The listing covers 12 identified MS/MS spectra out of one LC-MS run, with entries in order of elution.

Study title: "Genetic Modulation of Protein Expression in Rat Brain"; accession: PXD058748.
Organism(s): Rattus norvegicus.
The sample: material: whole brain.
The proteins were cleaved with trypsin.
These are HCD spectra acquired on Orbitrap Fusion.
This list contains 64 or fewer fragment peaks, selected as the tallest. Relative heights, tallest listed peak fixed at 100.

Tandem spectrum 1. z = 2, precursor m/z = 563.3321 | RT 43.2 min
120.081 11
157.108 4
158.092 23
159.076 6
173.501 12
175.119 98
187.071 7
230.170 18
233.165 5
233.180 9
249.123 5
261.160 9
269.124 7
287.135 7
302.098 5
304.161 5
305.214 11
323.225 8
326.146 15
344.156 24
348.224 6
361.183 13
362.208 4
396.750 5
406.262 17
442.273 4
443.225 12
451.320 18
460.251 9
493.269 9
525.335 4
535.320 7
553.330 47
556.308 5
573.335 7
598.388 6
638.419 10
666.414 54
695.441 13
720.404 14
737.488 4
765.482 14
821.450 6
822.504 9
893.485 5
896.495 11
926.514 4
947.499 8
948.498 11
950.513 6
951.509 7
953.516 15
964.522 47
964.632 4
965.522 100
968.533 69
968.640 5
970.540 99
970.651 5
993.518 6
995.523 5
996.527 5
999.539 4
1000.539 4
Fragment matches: 175.119 y1, 304.161 y2, 361.183 y3, 460.251 y4, 573.335 y5, 720.404 y6, 406.262 b1, 553.330 b2, 666.414 b3, 765.482 b4, 822.504 b5, 157.108 y1-H2O, 158.092 y1-NH3, 287.135 y2-NH3, 344.156 y3-NH3, 443.225 y4-NH3, 556.308 y5-NH3, 535.320 b2-H2O, 525.335 a2, 638.419 a3, 737.488 a4, 120.081 F immonium, 305.214 whole tag
Proposed peptides:
* (+304.21)-TFLVGER (prob. 99%)
Mods: a TMTpro tag on the N-terminus; Matched intensity: 41%

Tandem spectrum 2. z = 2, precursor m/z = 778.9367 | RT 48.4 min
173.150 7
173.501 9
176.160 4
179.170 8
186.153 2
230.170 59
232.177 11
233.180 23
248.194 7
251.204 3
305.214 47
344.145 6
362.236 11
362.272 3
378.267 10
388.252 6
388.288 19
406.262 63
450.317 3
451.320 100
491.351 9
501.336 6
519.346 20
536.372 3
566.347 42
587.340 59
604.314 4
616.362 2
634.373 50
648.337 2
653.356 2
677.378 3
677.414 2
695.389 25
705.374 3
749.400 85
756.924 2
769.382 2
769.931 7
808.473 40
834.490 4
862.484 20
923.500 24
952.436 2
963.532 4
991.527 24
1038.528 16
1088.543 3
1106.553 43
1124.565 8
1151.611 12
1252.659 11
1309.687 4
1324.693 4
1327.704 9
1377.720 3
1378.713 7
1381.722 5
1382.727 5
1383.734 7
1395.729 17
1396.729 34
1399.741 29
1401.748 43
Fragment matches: 451.320 y1, 566.347 y2, 695.389 y3, 808.473 y4, 923.500 y5, 1038.528 y6, 1151.611 y7, 406.262 b1, 519.346 b2, 634.373 b3, 749.400 b4, 862.484 b5, 991.527 b6, 1106.553 b7, 677.378 y3-H2O, 501.336 b2-H2O, 616.362 b3-H2O, 1088.543 b7-H2O, 378.267 a1, 491.351 a2, 834.490 a5, 963.532 a6, 769.931 parent-H2O++, 344.145 internal IDD, 305.214 whole tag
Proposed peptides:
* (+304.21)-TIDDLEDK(+304.21) (prob. 99%)
Mods: a TMTpro tag on the N-terminus and a TMTpro tag on K8; Matched intensity: 60%

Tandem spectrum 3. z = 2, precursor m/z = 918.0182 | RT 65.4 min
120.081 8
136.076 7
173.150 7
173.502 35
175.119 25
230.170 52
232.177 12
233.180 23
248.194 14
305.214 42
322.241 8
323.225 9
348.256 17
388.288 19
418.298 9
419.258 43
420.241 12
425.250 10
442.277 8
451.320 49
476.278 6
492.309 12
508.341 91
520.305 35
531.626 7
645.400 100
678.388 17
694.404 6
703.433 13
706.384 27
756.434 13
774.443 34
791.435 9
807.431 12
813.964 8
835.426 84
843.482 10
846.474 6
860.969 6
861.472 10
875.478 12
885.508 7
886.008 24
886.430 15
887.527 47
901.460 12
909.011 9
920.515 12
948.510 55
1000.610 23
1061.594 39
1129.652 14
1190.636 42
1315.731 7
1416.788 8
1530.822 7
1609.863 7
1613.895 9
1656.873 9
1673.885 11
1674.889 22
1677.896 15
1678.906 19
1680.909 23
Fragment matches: 451.320 y1, 508.341 y2, 645.400 y3, 774.443 y4, 887.527 y5, 1000.610 y6, 1129.652 y7, 1315.731 y8, 1416.788 y9, 419.258 b1, 520.305 b2, 706.384 b3, 835.426 b4, 948.510 b5, 1061.594 b6, 1190.636 b7, 756.434 y4-H2O, 492.309 a2, 678.388 a3, 807.431 a4, 920.515 a5, 909.011 parent-H2O++, 305.214 whole tag
Proposed peptides:
* (+304.21)-NTWEILEHGK(+304.21) (prob. 99%)
Mods: a TMTpro tag on the N-terminus and a TMTpro tag on K10; Matched intensity: 60%

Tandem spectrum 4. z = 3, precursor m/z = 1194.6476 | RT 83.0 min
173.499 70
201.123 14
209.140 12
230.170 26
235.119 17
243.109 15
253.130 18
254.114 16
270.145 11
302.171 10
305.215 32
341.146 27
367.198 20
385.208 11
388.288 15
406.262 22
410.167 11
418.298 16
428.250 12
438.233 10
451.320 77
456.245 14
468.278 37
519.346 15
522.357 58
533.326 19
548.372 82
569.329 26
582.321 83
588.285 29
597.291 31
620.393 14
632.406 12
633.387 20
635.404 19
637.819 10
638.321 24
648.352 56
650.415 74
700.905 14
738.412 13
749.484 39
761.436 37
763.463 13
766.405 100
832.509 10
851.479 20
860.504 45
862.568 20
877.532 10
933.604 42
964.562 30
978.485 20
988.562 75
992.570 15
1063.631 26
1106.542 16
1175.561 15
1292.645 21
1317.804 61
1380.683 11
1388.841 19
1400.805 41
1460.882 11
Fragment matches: 451.320 y1, 522.357 y2, 650.415 y3, 749.484 y4, 862.568 y5, 933.604 y6, 1317.804 y10, 1388.841 y11, 468.278 b1, 582.321 b2, 766.405 b4, 978.485 b6, 1106.542 b7, 1292.645 b9, 632.406 y3-H2O, 633.387 y3-NH3, 1175.561 b8-H2O, 738.412 a4, 302.171 internal TVT, 341.146 internal PDQ, 385.208 internal PSSI, 456.245 internal PSSIA, 569.329 internal PSSIAL, 305.215 whole tag
Proposed peptides:
* (+304.21)-YNPSPDQSVSVTVTTNQAAPSSIALVQAK(+304.21) (prob. 99%)
Mods: a TMTpro tag on the N-terminus and a TMTpro tag on K29; Matched intensity: 47%

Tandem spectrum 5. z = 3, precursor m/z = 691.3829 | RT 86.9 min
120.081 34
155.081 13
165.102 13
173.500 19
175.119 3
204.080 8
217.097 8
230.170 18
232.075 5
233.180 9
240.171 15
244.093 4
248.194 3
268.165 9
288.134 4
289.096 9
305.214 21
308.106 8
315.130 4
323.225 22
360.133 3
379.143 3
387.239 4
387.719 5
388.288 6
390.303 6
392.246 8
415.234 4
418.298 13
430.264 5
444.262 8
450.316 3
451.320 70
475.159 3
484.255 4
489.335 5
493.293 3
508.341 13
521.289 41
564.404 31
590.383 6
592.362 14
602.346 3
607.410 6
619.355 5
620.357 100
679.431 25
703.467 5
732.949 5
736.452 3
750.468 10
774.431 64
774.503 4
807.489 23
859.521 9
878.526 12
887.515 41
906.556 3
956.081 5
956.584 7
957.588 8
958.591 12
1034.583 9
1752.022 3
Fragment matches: 451.320 y1, 564.404 y2, 679.431 y3, 750.468 y4, 807.489 y5, 878.526 y6, 392.246 b1, 521.289 b2, 620.357 b3, 774.431 b5, 887.515 b6, 1034.583 b7, 602.346 b3-H2O, 493.293 a2, 592.362 a3, 859.521 a6, 155.081 internal PG, 204.080 internal C(+57.02)A-CO, 232.075 internal C(+57.02)A, 244.093 internal GAD, 268.165 internal PGI, 289.096 internal C(+57.02)AG, 308.106 internal FC(+57.02), 315.130 internal AGAD, 360.133 internal C(+57.02)AGA, 379.143 internal FC(+57.02)A, 415.234 internal PGIF, 120.081 F immonium, 305.214 whole tag
Proposed peptides:
* (+304.21)-SEVPGIFC(+57.02)AGADLK(+304.21) (prob. 99%)
Mods: a TMTpro tag on the N-terminus, carbamidomethylation on C8 and a TMTpro tag on K14; Matched intensity: 69%

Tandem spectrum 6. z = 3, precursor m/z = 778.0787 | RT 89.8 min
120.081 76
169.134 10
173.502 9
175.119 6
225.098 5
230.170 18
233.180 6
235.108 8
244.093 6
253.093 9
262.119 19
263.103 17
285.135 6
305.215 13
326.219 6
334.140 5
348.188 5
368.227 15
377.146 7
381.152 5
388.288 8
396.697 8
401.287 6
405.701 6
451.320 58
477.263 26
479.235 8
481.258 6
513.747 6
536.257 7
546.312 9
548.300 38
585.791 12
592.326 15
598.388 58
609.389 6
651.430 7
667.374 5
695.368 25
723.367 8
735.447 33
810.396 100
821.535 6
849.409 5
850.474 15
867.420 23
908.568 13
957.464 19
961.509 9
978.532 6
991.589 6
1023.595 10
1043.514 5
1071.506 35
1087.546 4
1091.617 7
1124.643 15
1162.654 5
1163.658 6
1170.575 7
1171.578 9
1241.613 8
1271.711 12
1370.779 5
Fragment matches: 451.320 y1, 598.388 y2, 735.447 y3, 368.227 y3++, 850.474 y4, 978.532 y5, 1091.617 y6, 546.312 y6++, 1162.654 y7, 477.263 b2, 548.300 b3, 695.368 b4, 810.396 b5, 957.464 b6, 1071.506 b7, 1170.575 b8, 1241.613 b9, 961.509 y5-NH3, 481.258 y5-NH3++, 667.374 a4, 1043.514 a7, 225.098 internal DH-CO, 235.108 internal FD-CO, 244.093 internal QD, 253.093 internal DH, 262.119 internal FN, 263.103 internal FD, 285.135 internal HF, 334.140 internal DAF, 377.146 internal DFN, 381.152 internal QDH, 120.081 F immonium, 305.215 whole tag, 1163.658 y7 13C, 1171.578 b8 13C
Proposed peptides:
* (+304.21)-GDAFDFNVALQDHFK(+304.21) (prob. 99%)
Mods: a TMTpro tag on the N-terminus and a TMTpro tag on K15; Matched intensity: 73%
Apparently also in the isolation window: (+304.21)-TGEMSGPVFTDSGIHIILR [z=3] - 175.119 y1, 401.287 y3, 592.326 b3, 651.430 y5, 723.367 b4, 821.535 y7, 867.420 b6, 908.568 y8, 1023.595 y9, 1124.643 y10, 1271.711 y11, 1370.779 y12

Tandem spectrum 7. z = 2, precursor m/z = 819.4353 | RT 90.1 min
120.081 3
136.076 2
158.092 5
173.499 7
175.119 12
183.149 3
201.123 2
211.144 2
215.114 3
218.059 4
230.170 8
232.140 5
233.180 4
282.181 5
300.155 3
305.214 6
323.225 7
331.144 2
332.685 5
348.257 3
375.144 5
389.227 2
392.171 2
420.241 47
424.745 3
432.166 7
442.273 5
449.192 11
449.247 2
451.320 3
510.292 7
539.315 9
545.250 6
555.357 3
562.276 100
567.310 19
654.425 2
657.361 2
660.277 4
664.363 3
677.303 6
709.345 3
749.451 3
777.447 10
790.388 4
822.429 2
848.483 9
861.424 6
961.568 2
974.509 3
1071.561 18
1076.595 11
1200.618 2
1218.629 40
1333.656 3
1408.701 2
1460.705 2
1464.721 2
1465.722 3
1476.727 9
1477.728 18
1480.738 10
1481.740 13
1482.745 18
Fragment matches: 175.119 y1, 232.140 y2, 392.171 y3, 449.192 y4, 562.276 y5, 677.303 y6, 790.388 y7, 861.424 y8, 974.509 y9, 1071.561 y10, 1218.629 y11, 420.241 b1, 567.310 b2, 664.363 b3, 777.447 b4, 848.483 b5, 961.568 b6, 1076.595 b7, 158.092 y1-NH3, 215.114 y2-NH3, 375.144 y3-NH3, 432.166 y4-NH3, 545.250 y5-NH3, 660.277 y6-NH3, 1200.618 y11-H2O, 539.315 a2, 749.451 a4, 183.149 internal PL-CO, 211.144 internal PL, 218.059 internal GC(+57.02), 282.181 internal PLA, 300.155 internal ALD, 331.144 internal IGC(+57.02), 510.292 internal PLALD, 120.081 F immonium, 305.214 whole tag
Proposed peptides:
* (+304.21)-DFPLALDIGC(+57.02)GR (prob. 99%)
Mods: a TMTpro tag on the N-terminus and carbamidomethylation on C10; Matched intensity: 72%

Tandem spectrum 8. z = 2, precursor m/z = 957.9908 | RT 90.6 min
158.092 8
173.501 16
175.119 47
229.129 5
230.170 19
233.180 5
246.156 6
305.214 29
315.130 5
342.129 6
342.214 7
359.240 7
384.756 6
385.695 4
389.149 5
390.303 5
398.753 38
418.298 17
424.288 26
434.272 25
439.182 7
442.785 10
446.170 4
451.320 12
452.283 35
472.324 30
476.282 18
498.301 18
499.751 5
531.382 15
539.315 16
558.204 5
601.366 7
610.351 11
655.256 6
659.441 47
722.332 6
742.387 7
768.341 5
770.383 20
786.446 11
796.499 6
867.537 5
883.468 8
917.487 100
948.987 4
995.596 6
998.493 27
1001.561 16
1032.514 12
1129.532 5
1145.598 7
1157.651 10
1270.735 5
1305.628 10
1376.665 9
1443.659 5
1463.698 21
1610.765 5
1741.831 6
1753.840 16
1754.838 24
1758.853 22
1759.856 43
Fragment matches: 175.119 y1, 246.156 y2, 359.240 y3, 472.324 y4, 601.366 y5, 786.446 y7, 917.487 y8, 1032.514 y9, 1145.598 y10, 1305.628 y11, 1376.665 y12, 1463.698 y13, 452.283 b1, 539.315 b2, 610.351 b3, 770.383 b4, 883.468 b5, 998.493 b6, 1129.532 b7, 1443.659 b10, 158.092 y1-NH3, 229.129 y2-NH3, 342.214 y3-NH3, 424.288 a1, 742.387 a4, 948.987 parent-H2O++, 315.130 internal GQE, 389.149 internal C(+57.02)ID, 446.170 internal MGQE, 305.214 whole tag
Proposed peptides:
* (+304.21)-FSAC(+57.02)IDMGQELLAR (prob. 99%)
Mods: a TMTpro tag on the N-terminus and carbamidomethylation on C4; Matched intensity: 52%

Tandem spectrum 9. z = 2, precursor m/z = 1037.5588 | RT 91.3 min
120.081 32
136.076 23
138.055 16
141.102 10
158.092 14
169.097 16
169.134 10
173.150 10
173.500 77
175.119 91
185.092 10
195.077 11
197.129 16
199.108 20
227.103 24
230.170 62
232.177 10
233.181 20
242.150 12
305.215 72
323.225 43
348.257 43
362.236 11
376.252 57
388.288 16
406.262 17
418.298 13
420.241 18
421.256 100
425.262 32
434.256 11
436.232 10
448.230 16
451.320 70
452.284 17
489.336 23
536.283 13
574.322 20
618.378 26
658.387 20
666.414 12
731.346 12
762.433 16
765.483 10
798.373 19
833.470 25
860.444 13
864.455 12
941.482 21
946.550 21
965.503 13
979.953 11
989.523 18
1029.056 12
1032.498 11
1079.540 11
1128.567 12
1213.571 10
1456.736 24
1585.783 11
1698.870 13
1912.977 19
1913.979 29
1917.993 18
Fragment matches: 175.119 y1, 421.256 y3, 536.283 y4, 864.455 y8, 965.503 y9, 1128.567 y10, 1456.736 y14, 1585.783 y15, 1698.870 y16, 376.252 b1, 489.336 b2, 618.378 b3, 762.433 b5, 833.470 b6, 946.550 b7, 158.092 y1-NH3, 348.257 a1, 1029.056 parent-NH3++, 120.081 F immonium, 136.076 Y immonium, 305.215 whole tag
Proposed peptides:
* (+304.21)-ALEGSALYTGSALDFVR (prob. 99%)
Mods: a TMTpro tag on the N-terminus; Matched intensity: 43%

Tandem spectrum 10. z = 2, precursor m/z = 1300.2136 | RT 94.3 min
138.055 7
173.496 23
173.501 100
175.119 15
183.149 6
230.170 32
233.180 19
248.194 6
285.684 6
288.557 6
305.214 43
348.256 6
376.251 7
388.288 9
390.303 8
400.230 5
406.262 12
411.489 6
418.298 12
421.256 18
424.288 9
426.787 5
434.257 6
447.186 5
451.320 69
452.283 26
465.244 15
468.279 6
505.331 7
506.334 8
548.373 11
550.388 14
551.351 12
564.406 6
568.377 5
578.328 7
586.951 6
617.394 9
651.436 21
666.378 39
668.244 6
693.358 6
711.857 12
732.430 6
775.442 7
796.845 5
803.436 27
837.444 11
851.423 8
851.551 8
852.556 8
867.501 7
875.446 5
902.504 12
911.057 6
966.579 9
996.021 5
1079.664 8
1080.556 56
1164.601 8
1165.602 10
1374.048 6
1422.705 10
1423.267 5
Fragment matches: 451.320 y1, 550.388 y2, 651.436 y3, 851.551 y5, 966.579 y6, 1079.664 y7, 452.283 b1, 551.351 b2, 666.378 b3, 803.436 b4, 902.504 b5, 1164.601 b7, 424.288 a1, 775.442 a4, 305.214 whole tag, 852.556 y5 13C, 1165.602 b7 13C
Proposed peptides:
* (+304.21)-FVDHVFDEQVIDSLTVK(+304.21) (prob. 99%)
Mods: a TMTpro tag on the N-terminus and a TMTpro tag on K17; Matched intensity: 37%

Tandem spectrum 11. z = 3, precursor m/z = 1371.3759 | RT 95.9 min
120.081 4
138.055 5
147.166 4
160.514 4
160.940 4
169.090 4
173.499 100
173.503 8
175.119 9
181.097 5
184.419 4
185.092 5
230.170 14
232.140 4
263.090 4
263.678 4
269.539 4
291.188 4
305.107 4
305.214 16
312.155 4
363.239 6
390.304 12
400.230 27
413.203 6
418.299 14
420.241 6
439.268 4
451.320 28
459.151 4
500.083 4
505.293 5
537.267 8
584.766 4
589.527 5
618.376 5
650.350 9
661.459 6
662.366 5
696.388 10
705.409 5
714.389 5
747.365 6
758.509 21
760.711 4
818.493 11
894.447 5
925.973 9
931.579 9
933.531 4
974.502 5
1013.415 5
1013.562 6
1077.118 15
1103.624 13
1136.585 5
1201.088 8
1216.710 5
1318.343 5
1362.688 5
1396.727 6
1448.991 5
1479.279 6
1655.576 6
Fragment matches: 175.119 y1, 232.140 y2, 400.230 y4, 714.389 y7, 925.973 y17++, 974.502 y18++, 505.293 b2, 618.376 b3, 705.409 b4, 818.493 b5, 931.579 b6, 1103.624 b8, 1216.710 b9, 312.155 internal PVD, 305.214 whole tag
Proposed peptides:
* (+304.21)-EALSIIGDINTTTVSTPM(+15.99)PPPVDDSWLQVQSVPAGR (prob. 90%)
Mods: a TMTpro tag on the N-terminus and oxidation on M18; Matched intensity: 24%

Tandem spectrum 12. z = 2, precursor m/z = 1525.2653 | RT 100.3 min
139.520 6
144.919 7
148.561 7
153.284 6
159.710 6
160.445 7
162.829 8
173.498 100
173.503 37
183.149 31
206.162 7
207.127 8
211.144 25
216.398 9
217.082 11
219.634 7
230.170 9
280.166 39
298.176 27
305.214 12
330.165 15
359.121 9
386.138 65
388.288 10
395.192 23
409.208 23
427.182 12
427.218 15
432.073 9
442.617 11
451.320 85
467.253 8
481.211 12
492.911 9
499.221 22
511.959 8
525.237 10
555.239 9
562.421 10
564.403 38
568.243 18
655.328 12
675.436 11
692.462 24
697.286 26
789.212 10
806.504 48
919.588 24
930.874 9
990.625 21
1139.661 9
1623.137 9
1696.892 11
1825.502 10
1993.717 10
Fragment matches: 451.320 y1, 564.403 y2, 692.462 y3, 806.504 y4, 919.588 y5, 990.625 y6, 386.138 b3, 499.221 b4, 675.436 y3-NH3, 481.211 b4-H2O, 568.243 b5-H2O, 697.286 b6-H2O, 280.166 internal PLS-H2O, 298.176 internal PLS, 330.165 internal LSE, 359.121 internal QDD, 427.218 internal PLSE, 305.214 whole tag
Proposed peptides:
* (+42.01)-MDPLSELQDDLTLDDTSQALNQLK(+304.21) (prob. 90%)
Mods: acetylation on the N-terminus and a TMTpro tag on K24; Matched intensity: 50%